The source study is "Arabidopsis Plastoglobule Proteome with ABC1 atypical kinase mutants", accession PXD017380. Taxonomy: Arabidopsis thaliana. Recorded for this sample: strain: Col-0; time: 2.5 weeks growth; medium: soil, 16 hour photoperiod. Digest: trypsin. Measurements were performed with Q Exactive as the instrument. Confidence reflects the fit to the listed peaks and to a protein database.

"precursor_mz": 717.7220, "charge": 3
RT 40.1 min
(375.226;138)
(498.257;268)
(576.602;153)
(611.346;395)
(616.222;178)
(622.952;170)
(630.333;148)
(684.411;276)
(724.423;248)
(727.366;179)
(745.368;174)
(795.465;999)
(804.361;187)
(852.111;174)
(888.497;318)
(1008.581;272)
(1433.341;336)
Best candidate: GAQLLM(ox)DPSTLNVAIISTYK (90%)
PTMs: oxidation on M6
Elemental formula: C95H159N23O31S
Intensity explained: 54%
Bond coverage: 7 of 19
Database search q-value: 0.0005
Order taken from the database: G1-M6, P8-L11, N12-V13, S17-K20
Labelled peaks:
y4: 498.257
y5: 611.346
y6: 724.423
y7: 795.465
y9: 1008.581
b6: 630.333
b7: 745.368